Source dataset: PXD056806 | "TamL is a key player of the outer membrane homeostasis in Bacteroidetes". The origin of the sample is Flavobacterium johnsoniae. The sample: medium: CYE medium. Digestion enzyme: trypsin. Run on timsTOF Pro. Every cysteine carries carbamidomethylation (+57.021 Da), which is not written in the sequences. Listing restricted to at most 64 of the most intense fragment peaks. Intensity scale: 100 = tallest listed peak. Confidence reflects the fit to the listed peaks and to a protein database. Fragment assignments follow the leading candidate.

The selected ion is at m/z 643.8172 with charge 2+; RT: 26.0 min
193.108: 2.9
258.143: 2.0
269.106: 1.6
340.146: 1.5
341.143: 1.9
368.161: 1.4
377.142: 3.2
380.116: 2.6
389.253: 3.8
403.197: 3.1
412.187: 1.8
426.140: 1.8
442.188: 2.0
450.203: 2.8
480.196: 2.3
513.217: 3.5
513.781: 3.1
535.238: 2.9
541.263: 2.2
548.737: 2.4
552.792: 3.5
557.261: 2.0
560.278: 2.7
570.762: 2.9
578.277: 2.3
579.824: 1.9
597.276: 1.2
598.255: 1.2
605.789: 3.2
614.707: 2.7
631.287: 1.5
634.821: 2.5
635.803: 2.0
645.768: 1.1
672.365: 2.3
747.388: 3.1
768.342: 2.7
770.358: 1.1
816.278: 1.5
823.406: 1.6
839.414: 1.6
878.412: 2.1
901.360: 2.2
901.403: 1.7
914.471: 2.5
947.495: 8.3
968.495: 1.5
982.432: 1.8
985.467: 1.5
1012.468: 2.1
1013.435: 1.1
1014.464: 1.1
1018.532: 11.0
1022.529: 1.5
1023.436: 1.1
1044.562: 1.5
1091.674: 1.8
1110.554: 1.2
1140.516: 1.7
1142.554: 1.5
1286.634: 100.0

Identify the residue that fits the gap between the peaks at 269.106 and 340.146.
The distance between the peaks is 71.040, which fits the residue mass of alanine (A), 71.037.

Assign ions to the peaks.
747.388 is y7, 947.495 is y9, 1018.532 is y10, 269.106 is b2, 340.146 is b3, 597.276 is b6, 768.342 is b8, 450.203 is b9 2+, 1012.468 is b10, 1140.516 is b11, 570.762 is b11 2+, 258.143 is y2-NH3, 634.821 is parent-H2O 2+, 1286.634 is parent

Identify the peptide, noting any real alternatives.
HMATVGGNMLQK, confident, 99%